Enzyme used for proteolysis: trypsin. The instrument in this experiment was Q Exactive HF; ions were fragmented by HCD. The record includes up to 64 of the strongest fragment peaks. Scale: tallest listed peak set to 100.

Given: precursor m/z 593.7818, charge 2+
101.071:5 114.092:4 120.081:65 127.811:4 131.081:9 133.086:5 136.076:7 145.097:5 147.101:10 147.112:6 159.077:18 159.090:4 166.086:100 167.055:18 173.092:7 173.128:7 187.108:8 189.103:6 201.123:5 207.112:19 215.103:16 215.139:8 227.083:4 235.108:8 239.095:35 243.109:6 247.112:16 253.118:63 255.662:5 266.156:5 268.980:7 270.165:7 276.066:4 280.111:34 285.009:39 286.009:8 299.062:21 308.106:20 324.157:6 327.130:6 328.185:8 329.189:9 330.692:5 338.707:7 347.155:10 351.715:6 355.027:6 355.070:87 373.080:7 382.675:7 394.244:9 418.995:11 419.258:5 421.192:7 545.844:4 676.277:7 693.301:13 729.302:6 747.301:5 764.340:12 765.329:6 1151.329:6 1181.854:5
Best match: C(+57.02)FITNGAVASF
Probability correct: 99%
Modifications: carbamidomethylation on C1
Calculated monoisotopic mass: 1185.5488 Da
Cleavages seen: 7 of 10
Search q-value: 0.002
Cleavage: one end was not made by the enzyme
Order not shown by the fragments: C1-F2, T4-G6
Explained peaks:
ion	m/z
imm F	120.081
y1	166.086
y2-H2O	235.108
internal NGA	243.109
y2	253.118
a2	280.111
b2	308.106
y3	324.157
b3	421.192
b6-NH3	676.277
b6	693.301
b7	764.340